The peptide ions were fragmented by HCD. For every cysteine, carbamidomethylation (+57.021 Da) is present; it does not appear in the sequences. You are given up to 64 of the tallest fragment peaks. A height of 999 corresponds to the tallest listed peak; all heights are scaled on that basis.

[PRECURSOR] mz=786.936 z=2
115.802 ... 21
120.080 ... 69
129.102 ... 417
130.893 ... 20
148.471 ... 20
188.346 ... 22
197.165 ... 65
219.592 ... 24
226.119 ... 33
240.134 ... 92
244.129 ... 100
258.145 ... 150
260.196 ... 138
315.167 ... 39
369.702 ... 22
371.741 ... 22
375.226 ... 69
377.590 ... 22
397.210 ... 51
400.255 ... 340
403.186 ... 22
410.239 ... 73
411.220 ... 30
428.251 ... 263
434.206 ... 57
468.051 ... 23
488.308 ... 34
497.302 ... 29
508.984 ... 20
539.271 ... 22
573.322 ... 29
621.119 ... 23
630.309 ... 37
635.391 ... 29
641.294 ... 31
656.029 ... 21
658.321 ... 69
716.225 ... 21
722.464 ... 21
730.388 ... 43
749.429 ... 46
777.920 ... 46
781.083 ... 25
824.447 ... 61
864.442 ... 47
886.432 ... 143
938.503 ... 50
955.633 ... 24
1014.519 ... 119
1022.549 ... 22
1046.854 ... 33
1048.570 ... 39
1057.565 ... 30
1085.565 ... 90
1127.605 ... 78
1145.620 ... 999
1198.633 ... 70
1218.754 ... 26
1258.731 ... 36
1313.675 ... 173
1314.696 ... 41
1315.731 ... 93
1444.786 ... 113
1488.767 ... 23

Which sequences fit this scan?
KEGIPALDNFLDKL [0.99]

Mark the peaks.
{"immonium F": 120.08, "b(2)-H2O": 240.13, "int DK": 244.13, "b(2)": 258.15, "y(2)": 260.20, "b(3)": 315.17, "y(3)": 375.23, "int EGIP": 397.21, "a(4)": 400.26, "b(4)-H2O": 410.24, "b(4)-NH3": 411.22, "b(4)": 428.25, "y(4)": 488.31, "y(10)^2": 573.32, "int PALDNF": 658.32, "y(6)": 749.43, "precursor-H2O^2": 777.92, "b(8)": 824.45, "y(7)": 864.44, "b(9)": 938.50, "y(9)": 1048.57, "a(10)": 1057.57, "b(10)": 1085.57, "y(10)-H2O": 1127.61, "y(10)": 1145.62, "b(11)": 1198.63, "b(12)": 1313.68, "y(12)": 1315.73, "y(13)": 1444.79}

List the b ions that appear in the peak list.
b2, b3, b4, b8, b9, b10, b11 and b12.

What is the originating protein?
Elongation factor 2 (EEF2, P13639), residues 845 to 858.

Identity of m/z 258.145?
m/z 258.145, ion b(2), the first 2 residues (KE), charge 1+.

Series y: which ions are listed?
y2, y3, y4, y6, y7, y9, y10, y12 and y13.